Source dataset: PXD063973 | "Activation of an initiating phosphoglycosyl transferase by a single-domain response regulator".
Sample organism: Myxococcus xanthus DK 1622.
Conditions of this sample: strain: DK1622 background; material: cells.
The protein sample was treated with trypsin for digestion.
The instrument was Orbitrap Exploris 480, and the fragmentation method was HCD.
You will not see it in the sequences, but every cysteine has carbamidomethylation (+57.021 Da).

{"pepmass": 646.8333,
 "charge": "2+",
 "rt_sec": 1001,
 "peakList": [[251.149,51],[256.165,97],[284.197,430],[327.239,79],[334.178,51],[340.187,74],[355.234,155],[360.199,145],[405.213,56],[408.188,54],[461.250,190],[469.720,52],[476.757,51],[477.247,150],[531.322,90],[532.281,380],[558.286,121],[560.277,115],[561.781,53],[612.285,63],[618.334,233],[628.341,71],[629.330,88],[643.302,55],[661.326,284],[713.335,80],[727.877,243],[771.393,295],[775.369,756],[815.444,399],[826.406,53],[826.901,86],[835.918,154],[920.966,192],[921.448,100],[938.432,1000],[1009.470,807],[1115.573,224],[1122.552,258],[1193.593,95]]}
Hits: {"VALAYNEATGGAR": "99%"}
Mods: none; Elemental formula: C55H89N17O19; Error: -0.0 ppm; Share of listed intensity explained: 60%; Cleavages seen: 9 of 12; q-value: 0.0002; From protein: Rhs element Vgr family protein (MXAN_5573, Q1D0W1); Organism: Myxococcus xanthus; Termini: one end was not made by the enzyme
Assigned peaks:
mz,ion
938.432,y9
1009.470,y10
775.369,y8
284.197,b3
532.281,y6
661.326,y7
1122.552,y11
461.250,y5
355.234,b4
360.199,y4
256.165,internal-ALA
1193.593,y12
327.239,a4
561.781,y11^2+
469.720,y9^2+